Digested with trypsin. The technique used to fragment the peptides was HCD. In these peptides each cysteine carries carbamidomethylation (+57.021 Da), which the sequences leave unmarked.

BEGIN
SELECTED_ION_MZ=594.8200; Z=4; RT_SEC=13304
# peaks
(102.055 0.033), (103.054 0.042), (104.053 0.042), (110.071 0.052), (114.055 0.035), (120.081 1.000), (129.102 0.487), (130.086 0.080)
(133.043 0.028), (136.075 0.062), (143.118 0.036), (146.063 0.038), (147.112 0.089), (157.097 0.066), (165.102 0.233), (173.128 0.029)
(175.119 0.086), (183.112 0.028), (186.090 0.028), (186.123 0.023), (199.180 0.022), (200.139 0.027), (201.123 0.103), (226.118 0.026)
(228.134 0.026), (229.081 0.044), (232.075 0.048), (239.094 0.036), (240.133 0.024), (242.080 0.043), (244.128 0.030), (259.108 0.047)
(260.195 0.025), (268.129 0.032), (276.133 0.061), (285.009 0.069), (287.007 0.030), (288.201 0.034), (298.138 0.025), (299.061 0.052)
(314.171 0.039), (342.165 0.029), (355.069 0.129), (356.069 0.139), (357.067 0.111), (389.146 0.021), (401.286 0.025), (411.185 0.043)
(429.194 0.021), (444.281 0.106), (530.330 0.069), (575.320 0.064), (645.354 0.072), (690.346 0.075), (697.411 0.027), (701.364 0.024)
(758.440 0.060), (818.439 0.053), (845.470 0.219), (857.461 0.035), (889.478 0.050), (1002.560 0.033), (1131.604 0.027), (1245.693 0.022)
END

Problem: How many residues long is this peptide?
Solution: 21 amino acid residues.

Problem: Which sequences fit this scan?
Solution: FQGVACLDKLIELAKDMPSLK
ID confidence: 99%

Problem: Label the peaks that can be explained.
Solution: F immonium (120.081), y1-18 (129.102), y4 (444.281), y1 (147.112), y1-17 (130.086), y6 (690.346), y5 (575.320), b2 (276.133), y7 (818.439), y8 (889.478), b2-17 (259.108), M immonium (104.053), int(ELA) (314.171), E immonium (102.055), y9 (1002.560), C(cam) immonium (133.043), y10 (1131.604), int(GVA) (228.134), y2 (260.195), int(CLD) (389.146)